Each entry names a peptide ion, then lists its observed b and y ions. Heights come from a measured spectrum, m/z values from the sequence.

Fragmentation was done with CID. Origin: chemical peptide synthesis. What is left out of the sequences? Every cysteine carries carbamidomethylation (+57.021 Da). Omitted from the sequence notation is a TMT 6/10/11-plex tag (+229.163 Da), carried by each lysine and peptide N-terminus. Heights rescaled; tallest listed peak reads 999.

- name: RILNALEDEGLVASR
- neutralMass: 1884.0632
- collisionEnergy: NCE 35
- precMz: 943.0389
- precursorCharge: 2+
333.188 ... 10 = y3
386.271 ... 50 = b1
432.257 ... 20 = y4
499.355 ... 20 = b2
520.327 ... 20 = b7^2
577.840 ... 110 = b8^2
602.362 ... 280 = y6
612.439 ... 20 = b3
642.361 ... 30 = b9^2
670.872 ... 110 = b10^2
726.482 ... 70 = b4
727.414 ... 110 = b11^2
731.405 ... 949 = y7
750.407 ... 20 = y14^2
776.948 ... 80 = b12^2
797.519 ... 40 = b5
812.467 ... 120 = b13^2
846.432 ... 170 = y8
855.983 ... 90 = b14^2
910.604 ... 320 = b6
975.474 ... 30 = y9
1039.646 ... 200 = b7
1088.558 ... 30 = y10
1154.673 ... 999 = b8
1159.595 ... 50 = y11
1273.638 ... 50 = y12
1283.716 ... 150 = b9
1340.737 ... 30 = b10
1386.722 ... 50 = y13
1453.821 ... 20 = b11
1499.806 ... 120 = y14
1552.890 ... 50 = b12
1623.927 ... 30 = b13
1710.959 ... 70 = b14

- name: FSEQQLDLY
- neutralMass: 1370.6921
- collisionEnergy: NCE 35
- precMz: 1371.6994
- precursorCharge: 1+
464.271 ... 30 = b2
593.313 ... 110 = b3
721.372 ... 140 = b4
849.430 ... 310 = b5
962.514 ... 270 = b6
1077.541 ... 999 = b7
1190.625 ... 699 = b8

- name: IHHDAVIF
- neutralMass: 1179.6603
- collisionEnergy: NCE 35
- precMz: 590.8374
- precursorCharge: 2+
279.170 ... 40 = y2
366.703 ... 70 = b4^2
402.222 ... 410 = b5^2
451.756 ... 999 = b6^2
480.313 ... 40 = b2
508.298 ... 719 = b7^2
617.372 ... 30 = b3
701.362 ... 20 = y6
732.399 ... 30 = b4
803.436 ... 30 = b5
902.505 ... 100 = b6